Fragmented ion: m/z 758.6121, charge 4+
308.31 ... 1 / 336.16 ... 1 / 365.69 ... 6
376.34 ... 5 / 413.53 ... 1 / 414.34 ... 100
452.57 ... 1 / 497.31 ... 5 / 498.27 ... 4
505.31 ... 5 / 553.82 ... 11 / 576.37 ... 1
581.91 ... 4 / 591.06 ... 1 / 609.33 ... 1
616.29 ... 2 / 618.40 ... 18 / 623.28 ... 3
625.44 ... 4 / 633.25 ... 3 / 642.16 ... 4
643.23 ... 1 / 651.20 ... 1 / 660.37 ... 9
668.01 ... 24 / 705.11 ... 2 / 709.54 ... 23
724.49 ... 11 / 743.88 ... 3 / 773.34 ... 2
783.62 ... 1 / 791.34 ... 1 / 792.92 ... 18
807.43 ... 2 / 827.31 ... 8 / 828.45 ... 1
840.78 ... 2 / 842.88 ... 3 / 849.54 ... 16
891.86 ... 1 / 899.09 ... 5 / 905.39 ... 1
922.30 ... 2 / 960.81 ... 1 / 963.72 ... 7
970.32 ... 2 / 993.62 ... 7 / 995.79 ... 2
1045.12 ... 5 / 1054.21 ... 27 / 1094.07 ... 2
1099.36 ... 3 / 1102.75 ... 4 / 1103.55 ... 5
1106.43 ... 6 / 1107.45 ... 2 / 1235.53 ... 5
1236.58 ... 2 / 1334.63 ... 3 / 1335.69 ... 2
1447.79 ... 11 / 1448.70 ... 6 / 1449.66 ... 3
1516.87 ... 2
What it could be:
  (+229.16)-YETPSDAIEVIS(+79.97)PASS(+79.97)PAPPQEK(+229.16) [strong, 95%]
  (+229.16)-YETPSDAIEVIS(+79.97)PAS(+79.97)SPAPPQEK(+229.16) [very weak, 5%]
Modified residues: a TMT 6/10/11-plex tag on the N-terminus, phosphorylation on S12, phosphorylation on S16 and a TMT 6/10/11-plex tag on K23 | Monoisotopic mass: 3030.4282 Da | Cleavages seen: 14 of 22 | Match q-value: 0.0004 | From protein: Nuclear receptor corepressor 1 (NCOR1, O75376) | Protein positions: 1966-1988 | Taxon: Homo sapiens | Neutral mass: 3030.419 Da | Order not fixed by the main ion series: Y1-T3, P4-A7, P13-A14, S16-A18
Fragment annotation, assuming the first: 365.69 is y4^2+, 376.34 is y1, 414.34 is y5^2+, 505.31 is y2, 553.82 is b8^2+, 581.91 is y8^2+, 618.40 is b9^2+, 623.28 is b3, 625.44 is y9^2+, 633.25 is y3, 660.37 is y11-H3PO4^2+, 668.01 is b10^2+, 709.54 is y11^2+, 724.49 is b11^2+, 743.88 is y12-H3PO4^2+, 792.92 is y12^2+, 827.31 is y5, 828.45 is y5 iso1, 842.88 is b14-H3PO4^2+, 849.54 is y13^2+, 899.09 is y14^2+, 963.72 is y15^2+, 993.62 is b7, 1054.21 is b18-H3PO4^2+, 1094.07 is b18-H2O^2+, 1106.43 is b8, 1107.45 is b8 iso1, 1235.53 is b9, 1236.58 is b9 iso1, 1334.63 is b10, 1335.69 is b10 iso1, 1447.79 is b11, 1448.70 is b11 iso1, 1516.87 is b12-H3PO4

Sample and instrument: Taxonomy: Homo sapiens. Sample details: strain: HEK293T; material: cells; extract: phosphopeptide enrichment (Fe-NTA); fraction: 3. Proteins were cut into peptides with trypsin. Instrument and fragmentation method: Orbitrap Fusion Lumos, CID. Expect fragment mass errors of up to 0.5 m/z.